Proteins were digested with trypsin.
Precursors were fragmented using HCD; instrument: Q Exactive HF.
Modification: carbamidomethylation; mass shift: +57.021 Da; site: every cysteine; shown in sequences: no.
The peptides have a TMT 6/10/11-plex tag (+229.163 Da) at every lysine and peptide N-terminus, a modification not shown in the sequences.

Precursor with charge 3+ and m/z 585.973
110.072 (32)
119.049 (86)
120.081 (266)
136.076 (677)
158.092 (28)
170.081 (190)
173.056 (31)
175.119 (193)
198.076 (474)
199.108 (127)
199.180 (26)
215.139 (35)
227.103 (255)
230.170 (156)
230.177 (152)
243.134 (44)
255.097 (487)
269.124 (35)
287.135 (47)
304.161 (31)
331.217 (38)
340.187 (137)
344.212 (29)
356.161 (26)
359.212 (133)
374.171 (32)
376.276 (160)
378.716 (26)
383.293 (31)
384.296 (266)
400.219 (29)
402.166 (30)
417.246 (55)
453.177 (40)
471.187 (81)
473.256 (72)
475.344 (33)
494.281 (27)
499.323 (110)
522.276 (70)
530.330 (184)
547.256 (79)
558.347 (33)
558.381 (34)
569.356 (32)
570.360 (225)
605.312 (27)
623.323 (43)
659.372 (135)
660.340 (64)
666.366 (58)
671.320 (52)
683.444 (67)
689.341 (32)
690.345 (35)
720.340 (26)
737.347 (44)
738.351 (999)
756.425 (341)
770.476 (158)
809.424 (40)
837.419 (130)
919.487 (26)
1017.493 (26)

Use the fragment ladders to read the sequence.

The precursor, m/z 585.973 with charge state 3+, has neutral mass 1754.897 Da.

The y-ion series, read from the C-terminus, with a start of 19.018 (water plus a proton):
y1 175.119: +156.101 = R
y2 304.161: +129.042 = E
y3 417.246: +113.085 = L/I
y4 530.330: +113.084 = L/I
y5 659.372: +129.042 = E
y6 756.425: +97.053 = P
y7 919.487: +163.062 = Y
Beyond the last y ion, up to the whole peptide (MH+): 836.42 = a stretch of undetermined residues

Reading from the N-terminal end, the b series starts at a proton (1.007):
b1 359.212: +358.205 = E with the terminal +229.16
b2 522.276: +163.064 = Y
b3 623.323: +101.047 = T
b4 738.351: +115.028 = D
b5 837.419: +99.068 = V

The sequence assigned to this spectrum is EYTDVYPEIIER, and its computed mass is 1754.893 Da. The mass differences alone cannot distinguish L from I.

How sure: secure, 99%
Ion assignments: 738.35: b4, 136.08: imm(Y), 756.43: y6, 227.10: internal PE, 175.12: y1, 530.33: y4, 230.17: whole tag, 340.19: internal PEI, 659.37: y5, 359.21: b1, 837.42: b5, 199.11: internal PE-CO, 522.28: b2, 417.25: y3, 287.14: y2-NH3, 243.13: internal EI, 623.32: b3, 809.42: a5, 331.22: a1, 215.14: internal EI-CO, 690.35: y11-H2O^2, 304.16: y2, 400.22: y3-NH3, 158.09: y1-NH3, 494.28: a2, 605.31: b3-H2O, 378.72: y6^2, 720.34: b4-H2O, 919.49: y7